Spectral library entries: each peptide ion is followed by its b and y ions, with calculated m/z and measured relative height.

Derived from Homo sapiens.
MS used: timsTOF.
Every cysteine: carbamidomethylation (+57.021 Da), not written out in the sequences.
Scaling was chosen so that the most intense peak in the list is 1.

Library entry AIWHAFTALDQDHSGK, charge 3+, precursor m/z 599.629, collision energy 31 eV
786.338 ... 1.00 (y7+)
450.215 ... 0.95 (y8++)
609.791 ... 0.60 (y11++)
671.311 ... 0.54 (y6+)
970.459 ... 0.54 (y9+)
485.733 ... 0.54 (y9++)
726.372 ... 0.53 (b6+)
806.879 ... 0.53 (y14++)
797.376 ... 0.51 (b14++)
536.257 ... 0.50 (y10++)
393.672 ... 0.49 (y7++)
713.839 ... 0.46 (y13++)
336.159 ... 0.45 (y6++)
428.225 ... 0.41 (y4+)
825.887 ... 0.41 (b15++)
543.252 ... 0.40 (y5+)
204.134 ... 0.37 (y2+)
645.310 ... 0.36 (y12++)
1071.506 ... 0.36 (y10+)
899.422 ... 0.35 (y8+)
371.208 ... 0.35 (b3+)
863.421 ... 0.29 (y15++)
1011.541 ... 0.29 (b9+)
508.267 ... 0.27 (b4+)
827.420 ... 0.25 (b7+)
579.304 ... 0.23 (b5+)
1126.568 ... 0.22 (b10+)
291.166 ... 0.22 (y3+)
1289.612 ... 0.20 (y12+)
898.457 ... 0.18 (b8+)
1218.575 ... 0.18 (y11+)

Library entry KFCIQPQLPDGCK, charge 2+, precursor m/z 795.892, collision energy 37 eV
689.329 ... 1.00 (y6+)
677.344 ... 0.70 (b5+)
549.285 ... 0.67 (b4+)
914.440 ... 0.63 (y8+)
364.165 ... 0.62 (y3+)
576.245 ... 0.60 (y5+)
436.201 ... 0.49 (b3+)
1042.499 ... 0.45 (y9+)
1112.592 ... 0.40 (b9+)
1227.619 ... 0.39 (b10+)
479.192 ... 0.27 (y4+)
817.387 ... 0.26 (y7+)
902.455 ... 0.24 (b7+)
1015.539 ... 0.21 (b8+)
774.397 ... 0.20 (b6+)
1155.583 ... 0.20 (y10+)
1315.613 ... 0.15 (y11+)
1462.682 ... 0.14 (y12+)

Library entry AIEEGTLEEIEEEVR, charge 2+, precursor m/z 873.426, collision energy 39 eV
601.283 ... 1.00 (b6+)
403.230 ... 0.82 (y3+)
274.187 ... 0.62 (y2+)
314.171 ... 0.62 (b3+)
1145.568 ... 0.57 (y9+)
972.452 ... 0.55 (b9+)
843.409 ... 0.46 (b8+)
1085.536 ... 0.45 (b10+)
1032.484 ... 0.41 (y8+)
714.367 ... 0.39 (b7+)
500.235 ... 0.35 (b5+)
661.315 ... 0.34 (y5+)
1303.638 ... 0.34 (y11+)
532.273 ... 0.33 (y4+)
774.399 ... 0.32 (y6+)
443.214 ... 0.32 (b4+)
1432.680 ... 0.31 (y12+)
903.442 ... 0.28 (y7+)
1561.723 ... 0.27 (y13+)
1571.732 ... 0.26 (b14+)
1246.616 ... 0.25 (y10+)

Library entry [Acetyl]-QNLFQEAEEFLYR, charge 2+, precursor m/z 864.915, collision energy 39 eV
727.377 ... 1.00 (y5+)
927.457 ... 0.99 (y7+)
545.272 ... 0.75 (b4+)
398.203 ... 0.65 (b3+)
873.410 ... 0.60 (b7+)
1444.711 ... 0.52 (y11+)
856.420 ... 0.44 (y6+)
598.335 ... 0.43 (y4+)
1331.627 ... 0.42 (y10+)
338.182 ... 0.39 (y2+)
802.373 ... 0.39 (b6+)
1184.558 ... 0.38 (y9+)
1056.500 ... 0.35 (y8+)
285.119 ... 0.32 (b2+)
1391.648 ... 0.29 (b11+)
451.266 ... 0.28 (y3+)
673.330 ... 0.27 (b5+)
1131.495 ... 0.26 (b9+)
1558.754 ... 0.24 (y12+)

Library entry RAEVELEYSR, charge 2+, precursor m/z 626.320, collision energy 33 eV
585.299 ... 1.00 (b5+)
425.214 ... 0.66 (y3+)
796.384 ... 0.58 (y6+)
698.383 ... 0.53 (b6+)
1095.532 ... 0.50 (y9+)
827.426 ... 0.48 (b7+)
895.452 ... 0.36 (y7+)
990.489 ... 0.28 (b8+)

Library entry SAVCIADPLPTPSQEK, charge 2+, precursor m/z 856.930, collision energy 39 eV
531.260 ... 1.00 (b5+)
418.175 ... 0.98 (b4+)
588.299 ... 0.88 (y5+)
814.376 ... 0.67 (b8+)
927.460 ... 0.52 (b9+)
996.536 ... 0.50 (y9+)
786.399 ... 0.46 (y7+)
602.297 ... 0.38 (b6+)
1111.563 ... 0.34 (y10+)
258.145 ... 0.30 (b3+)
1295.684 ... 0.29 (y12+)
1182.600 ... 0.23 (y11+)
1554.783 ... 0.18 (y14+)
717.324 ... 0.17 (b7+)
1455.715 ... 0.15 (y13+)
899.483 ... 0.13 (y8+)

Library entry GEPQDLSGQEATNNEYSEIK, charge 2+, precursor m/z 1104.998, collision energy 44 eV
1441.619 ... 1.00 (b14+)
1097.511 ... 0.96 (y9+)
1112.485 ... 0.89 (b11+)
727.326 ... 0.73 (b7+)
476.271 ... 0.70 (y4+)
1482.671 ... 0.66 (y13+)
768.377 ... 0.64 (y6+)
912.406 ... 0.51 (b9+)
996.463 ... 0.41 (y8+)
1041.448 ... 0.40 (b10+)
640.294 ... 0.38 (b6+)
1168.548 ... 0.37 (y10+)

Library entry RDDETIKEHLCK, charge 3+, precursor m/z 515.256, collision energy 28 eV
279.147 ... 1.00 (y4++)
619.312 ... 0.73 (b10++)
514.781 ... 0.64 (y8++)
686.329 ... 0.62 (y5+)
429.719 ... 0.60 (b7++)
516.205 ... 0.60 (b4+)
562.770 ... 0.49 (b9++)
420.228 ... 0.48 (y3+)
307.143 ... 0.45 (y2+)
494.241 ... 0.44 (b8++)
858.432 ... 0.39 (b7+)
699.328 ... 0.36 (b11++)
557.286 ... 0.26 (y4+)
730.337 ... 0.26 (b6+)
387.162 ... 0.24 (b3+)
617.253 ... 0.20 (b5+)
814.424 ... 0.15 (y6+)

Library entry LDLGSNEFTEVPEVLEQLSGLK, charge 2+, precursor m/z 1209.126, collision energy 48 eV
1212.683 ... 1.00 (y11+)
774.436 ... 0.44 (y7+)
876.410 ... 0.40 (b8+)
486.256 ... 0.39 (b5+)
600.299 ... 0.39 (b6+)
887.520 ... 0.34 (y8+)
1205.568 ... 0.34 (b11+)
317.218 ... 0.32 (y3+)
645.393 ... 0.31 (y6+)
977.457 ... 0.27 (b9+)
729.341 ... 0.22 (b7+)
1311.752 ... 0.21 (y12+)
517.334 ... 0.21 (y5+)
1440.794 ... 0.17 (y13+)
986.588 ... 0.15 (y9+)
1106.500 ... 0.13 (b10+)
1302.621 ... 0.13 (b12+)
1541.842 ... 0.12 (y14+)

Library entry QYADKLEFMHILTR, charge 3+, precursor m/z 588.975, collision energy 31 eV
459.255 ... 1.00 (y7++)
580.318 ... 0.78 (y9++)
502.335 ... 0.75 (y4+)
701.879 ... 0.73 (y11++)
320.200 ... 0.73 (y5++)
737.398 ... 0.68 (y12++)
719.372 ... 0.48 (b6+)
818.929 ... 0.47 (y13++)
389.251 ... 0.45 (y3+)
639.394 ... 0.44 (y5+)
1046.545 ... 0.41 (y8+)
770.434 ... 0.37 (y6+)
644.366 ... 0.34 (y10++)
1159.629 ... 0.29 (y9+)
523.776 ... 0.28 (y8++)
917.503 ... 0.24 (y7+)

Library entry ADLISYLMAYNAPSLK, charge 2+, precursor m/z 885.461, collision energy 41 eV
629.362 ... 1.00 (y6+)
907.459 ... 0.98 (b8+)
663.335 ... 0.89 (b6+)
978.496 ... 0.86 (b9+)
300.155 ... 0.78 (b3+)
792.425 ... 0.59 (y7+)
994.503 ... 0.53 (y9+)
863.462 ... 0.47 (y8+)
444.282 ... 0.45 (y4+)
515.319 ... 0.36 (y5+)
776.419 ... 0.36 (b7+)
1326.640 ... 0.32 (b12+)
1107.587 ... 0.31 (y10+)
500.271 ... 0.30 (b5+)
413.239 ... 0.29 (b4+)
1357.682 ... 0.18 (y12+)
1141.560 ... 0.16 (b10+)

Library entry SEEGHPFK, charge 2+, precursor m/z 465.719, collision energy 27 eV
714.357 ... 1.00 (y6+)
391.234 ... 0.67 (y3+)
528.293 ... 0.38 (y4+)
585.314 ... 0.36 (y5+)
217.082 ... 0.34 (b2+)
294.181 ... 0.31 (y2+)
540.205 ... 0.31 (b5+)
637.258 ... 0.30 (b6+)
843.400 ... 0.19 (y7+)
784.326 ... 0.13 (b7+)

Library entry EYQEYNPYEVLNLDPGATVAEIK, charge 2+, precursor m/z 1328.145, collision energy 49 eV
827.321 ... 1.00 (b6+)
885.504 ... 0.96 (y9+)
713.278 ... 0.93 (b5+)
260.197 ... 0.89 (y2+)
421.172 ... 0.70 (b3+)
1216.479 ... 0.68 (b9+)
550.214 ... 0.60 (b4+)
460.277 ... 0.56 (y4+)
1340.742 ... 0.53 (y13+)
1655.759 ... 0.52 (b13+)
389.239 ... 0.52 (y3+)
660.393 ... 0.46 (y6+)
1000.531 ... 0.46 (y10+)
1087.437 ... 0.45 (b8+)
924.373 ... 0.38 (b7+)
1113.615 ... 0.38 (y11+)
1542.675 ... 0.38 (b12+)
1439.810 ... 0.33 (y14+)
1227.658 ... 0.30 (y12+)
1428.632 ... 0.30 (b11+)
1315.548 ... 0.29 (b10+)